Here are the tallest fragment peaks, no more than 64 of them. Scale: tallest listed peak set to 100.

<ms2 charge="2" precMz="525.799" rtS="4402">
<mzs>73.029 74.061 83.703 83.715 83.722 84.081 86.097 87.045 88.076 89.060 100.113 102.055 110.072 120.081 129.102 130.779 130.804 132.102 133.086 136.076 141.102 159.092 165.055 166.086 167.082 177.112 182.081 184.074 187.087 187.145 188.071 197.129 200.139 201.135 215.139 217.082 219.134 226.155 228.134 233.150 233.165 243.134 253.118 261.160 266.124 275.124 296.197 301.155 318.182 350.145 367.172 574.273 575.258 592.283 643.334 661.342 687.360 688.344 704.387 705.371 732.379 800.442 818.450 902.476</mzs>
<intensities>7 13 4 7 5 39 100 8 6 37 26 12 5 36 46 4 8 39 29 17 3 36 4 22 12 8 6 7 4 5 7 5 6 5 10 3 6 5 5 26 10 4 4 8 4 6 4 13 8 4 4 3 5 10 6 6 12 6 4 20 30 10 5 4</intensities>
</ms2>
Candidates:
* QHTPQLLTL - 99%
Molecular formula: C47H79N13O14; Theoretical neutral mass: 1049.5869 Da; Share of listed intensity explained: 34%; Bonds covered: 6 of 8; Protein: Pulmonary surfactant-associated protein B (SFTPB, P07988); Measured neutral mass: 1049.583 Da; Order not shown by the fragments: Q1-H2, P4-Q5
Ion assignments: 86.097 -> imm L/I, 132.102 -> y1, 233.150 -> y2, 705.371 -> b6, 74.061 -> imm T, 687.360 -> b6-18, 215.139 -> y2-18, 592.283 -> b5, 800.442 -> b7-18, 688.344 -> b6-17, 818.450 -> b7, 110.072 -> imm H, 575.258 -> b5-17, 902.476 -> b8-17, 367.172 -> b3, 266.124 -> b2, 350.145 -> b3-17, 574.273 -> b5-18

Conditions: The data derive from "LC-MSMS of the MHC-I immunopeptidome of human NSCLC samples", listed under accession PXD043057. Species sampled: Homo sapiens. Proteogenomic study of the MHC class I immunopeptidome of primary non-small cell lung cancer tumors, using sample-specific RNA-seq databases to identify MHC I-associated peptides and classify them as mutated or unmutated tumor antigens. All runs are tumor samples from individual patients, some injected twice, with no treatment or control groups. Protease treatment was omitted before the peptides were measured. Acquisition instrument: orbitrap.